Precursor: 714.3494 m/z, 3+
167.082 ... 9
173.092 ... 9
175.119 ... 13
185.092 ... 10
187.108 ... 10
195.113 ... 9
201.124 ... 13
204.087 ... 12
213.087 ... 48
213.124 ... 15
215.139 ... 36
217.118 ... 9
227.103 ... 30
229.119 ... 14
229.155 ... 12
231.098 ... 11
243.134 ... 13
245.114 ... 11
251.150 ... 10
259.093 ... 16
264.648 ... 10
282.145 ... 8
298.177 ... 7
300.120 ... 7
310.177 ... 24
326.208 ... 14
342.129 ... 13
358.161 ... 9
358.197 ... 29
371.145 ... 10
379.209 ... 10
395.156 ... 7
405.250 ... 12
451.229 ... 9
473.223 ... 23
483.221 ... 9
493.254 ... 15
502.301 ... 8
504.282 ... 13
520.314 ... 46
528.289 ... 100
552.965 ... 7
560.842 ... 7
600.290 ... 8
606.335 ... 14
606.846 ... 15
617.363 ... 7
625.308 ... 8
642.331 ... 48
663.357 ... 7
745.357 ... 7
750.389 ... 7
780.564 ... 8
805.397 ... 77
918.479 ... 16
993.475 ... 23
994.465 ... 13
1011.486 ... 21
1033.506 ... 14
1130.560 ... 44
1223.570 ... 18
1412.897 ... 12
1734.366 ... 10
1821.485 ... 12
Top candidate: LHQNIGSSSSPDIYNPQAGR
ID confidence: 99%
Modifications: none; Chemical formula: C90H141N29O32; Calculated monoisotopic mass: 2140.0297 Da; Error: -1.6 ppm; Matched intensity: 54%; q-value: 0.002; Observed mass: 2140.026 Da
Interpreted peaks:
SP-H2O internal	167.082
y1+	175.119
SP internal	185.092
DI-CO internal	201.124
PD internal	213.087
DI internal	229.119
b2+	251.150
y5++	264.648
SPD internal	300.120
b3+	379.209
y8-NH3++	451.229
b4+	493.254
y5+	528.289
y11-H2O++	600.290
b5+	606.335
y6-NH3+	625.308
y6+	642.331
b6+	663.357
b7+	750.389
y7+	805.397
y8+	918.479
b10-H2O+	993.475
b10-NH3+	994.465
b10+	1011.486
y9+	1033.506
y10+	1130.560
b12+	1223.570

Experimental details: The digest was prepared with trypsin. Acquisition was done on Q Exactive.